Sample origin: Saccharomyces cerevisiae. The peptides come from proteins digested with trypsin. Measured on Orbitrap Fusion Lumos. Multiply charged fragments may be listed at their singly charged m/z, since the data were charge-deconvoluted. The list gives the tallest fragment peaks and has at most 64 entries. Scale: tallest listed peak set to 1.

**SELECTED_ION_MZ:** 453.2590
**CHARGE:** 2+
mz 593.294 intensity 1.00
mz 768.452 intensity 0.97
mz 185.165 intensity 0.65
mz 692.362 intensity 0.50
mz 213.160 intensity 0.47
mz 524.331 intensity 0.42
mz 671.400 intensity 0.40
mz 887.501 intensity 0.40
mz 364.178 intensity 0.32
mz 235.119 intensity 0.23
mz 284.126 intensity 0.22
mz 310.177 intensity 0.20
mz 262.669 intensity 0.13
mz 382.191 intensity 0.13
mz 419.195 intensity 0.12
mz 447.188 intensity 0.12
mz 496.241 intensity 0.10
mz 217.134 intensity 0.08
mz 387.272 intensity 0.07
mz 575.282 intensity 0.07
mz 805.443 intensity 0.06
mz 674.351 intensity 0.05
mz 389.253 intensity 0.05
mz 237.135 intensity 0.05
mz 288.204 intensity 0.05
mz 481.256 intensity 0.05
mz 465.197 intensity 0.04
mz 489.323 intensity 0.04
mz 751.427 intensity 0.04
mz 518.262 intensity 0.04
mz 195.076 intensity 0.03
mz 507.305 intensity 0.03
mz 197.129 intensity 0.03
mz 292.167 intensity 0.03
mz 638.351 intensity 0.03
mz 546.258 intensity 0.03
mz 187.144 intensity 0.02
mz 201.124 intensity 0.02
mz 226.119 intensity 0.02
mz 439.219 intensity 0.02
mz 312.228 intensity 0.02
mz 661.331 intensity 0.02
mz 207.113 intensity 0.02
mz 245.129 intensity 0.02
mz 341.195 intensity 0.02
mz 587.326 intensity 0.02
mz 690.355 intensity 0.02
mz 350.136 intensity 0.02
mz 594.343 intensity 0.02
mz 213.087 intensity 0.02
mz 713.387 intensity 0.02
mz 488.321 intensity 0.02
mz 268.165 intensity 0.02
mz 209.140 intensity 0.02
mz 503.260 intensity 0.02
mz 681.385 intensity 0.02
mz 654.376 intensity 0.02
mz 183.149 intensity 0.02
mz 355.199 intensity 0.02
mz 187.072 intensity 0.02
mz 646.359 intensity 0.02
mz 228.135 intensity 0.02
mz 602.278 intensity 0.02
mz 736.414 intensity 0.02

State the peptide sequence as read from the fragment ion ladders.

The precursor is at m/z 453.2590, its charge is 2+, and its neutral mass is 904.503 Da.

y series | from C-terminus | start H2O + H+ (19.018):
y2 288.204: +269.186 = a gap consistent with L/I + R
y3 387.272: +99.068 = V
y4 524.331: +137.059 = H
y5 671.400: +147.069 = F
y6 768.452: +97.052 = P
Final y -> MH+: 137.06 = H

b ladder as read from the N-terminus, with a proton (1.007) as the base:
b2 235.119: +234.112 = a gap consistent with A + Y, or F + S, or H + P
b3 382.191: +147.072 = F

Partial sequence: HPFHV<gap 269.186>.

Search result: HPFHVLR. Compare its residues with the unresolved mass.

269.186 = LR (calculated 269.185)
Total: 904.503 Da calculated, 904.503 Da from the precursor.

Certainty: secure
Labelled peaks: 768.452: y6, 524.331: y4, 671.400: y5, 364.178: b3-H2O, 235.119: b2, 262.669: y4²⁺, 382.191: b3, 387.272: y3, 288.204: y2, 481.256: int. PFHV, 751.427: y6-NH3, 507.305: y4-NH3, 594.343: int. PFHVL, 713.387: b6-H2O, 654.376: y5-NH3